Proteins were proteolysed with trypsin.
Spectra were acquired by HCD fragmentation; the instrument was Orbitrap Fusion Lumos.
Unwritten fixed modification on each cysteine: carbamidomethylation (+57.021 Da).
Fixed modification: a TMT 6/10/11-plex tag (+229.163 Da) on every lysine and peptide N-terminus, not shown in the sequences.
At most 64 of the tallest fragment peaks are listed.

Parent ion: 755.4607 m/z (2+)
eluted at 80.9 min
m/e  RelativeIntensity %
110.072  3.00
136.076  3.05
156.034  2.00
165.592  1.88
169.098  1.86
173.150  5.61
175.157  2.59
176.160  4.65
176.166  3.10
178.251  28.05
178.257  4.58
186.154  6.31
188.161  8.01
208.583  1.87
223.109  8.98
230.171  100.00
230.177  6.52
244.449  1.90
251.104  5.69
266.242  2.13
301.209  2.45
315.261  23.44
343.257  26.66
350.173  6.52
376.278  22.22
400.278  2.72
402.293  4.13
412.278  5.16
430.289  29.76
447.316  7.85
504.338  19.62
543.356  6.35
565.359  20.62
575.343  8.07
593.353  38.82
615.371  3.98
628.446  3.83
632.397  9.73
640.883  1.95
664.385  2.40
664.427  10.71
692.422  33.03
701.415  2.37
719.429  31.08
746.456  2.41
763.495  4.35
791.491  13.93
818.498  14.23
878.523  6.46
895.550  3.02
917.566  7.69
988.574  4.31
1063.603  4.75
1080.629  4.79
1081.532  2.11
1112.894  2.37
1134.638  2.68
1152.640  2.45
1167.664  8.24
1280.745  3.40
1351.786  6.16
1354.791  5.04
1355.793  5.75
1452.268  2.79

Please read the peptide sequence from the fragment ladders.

From precursor m/z 755.4607 and charge 2+, the neutral mass comes to 1508.907 Da.

Series: y; read from: C-terminus; start: water plus a proton (19.018):
y1 376.278: +357.260 = K(+229.16)
y2 447.316: +71.038 = A
y3 504.338: +57.022 = G
y4 632.397: +128.059 = Q
y5 719.429: +87.032 = S
y6 818.498: +99.069 = V
y7 917.566: +99.068 = V
y8 1080.629: +163.063 = Y
y9 1167.664: +87.035 = S
From: last y ion; to: whole peptide (MH+); difference: 342.25 = L/I with the terminal +229.16

Stepping through the b ions from the N-terminus, beginning from a proton (1.007):
b1 343.257: +342.250 = L/I with the terminal +229.16
b2 430.289: +87.032 = S
b3 593.353: +163.064 = Y
b4 692.422: +99.069 = V
b5 791.491: +99.069 = V
b6 878.523: +87.032 = S
b8 1063.603: +185.080 = possibly A + N, or G + Q
b9 1134.638: +71.035 = A
How far from the last b ion to MH+ minus water? 357.27 = K(+229.16)

With a calculated mass of 1508.897 Da, ISYVVSQGAK is the matched peptide. Note that the steps do not separate L from I.

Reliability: 99%
Identified fragments: 376.28 -> y1 +K, 447.32 -> y2 +A, 504.34 -> y3 +G, 632.40 -> y4 +Q, 719.43 -> y5 +S, 818.50 -> y6 +V, 917.57 -> y7 +V, 1080.63 -> y8 +Y, 1167.66 -> y9 +S, 343.26 -> b1 +I, 430.29 -> b2 +S, 593.35 -> b3 +Y, 692.42 -> b4 +V, 791.49 -> b5 +V, 878.52 -> b6 +S, 1063.60 -> b8 +QG, 1134.64 -> b9 +A, 615.37 -> y4-NH3, 701.42 -> y5-H2O, 412.28 -> b2-H2O, 575.34 -> b3-H2O, 988.57 -> b7-H2O, 315.26 -> a1, 402.29 -> a2, 565.36 -> a3, 664.43 -> a4, 763.50 -> a5, 746.46 -> p-H2O²⁺, 223.11 -> internal SY-CO, 251.10 -> internal SY, 350.17 -> internal SYV, 136.08 -> immonium Y, 230.17 -> tag ion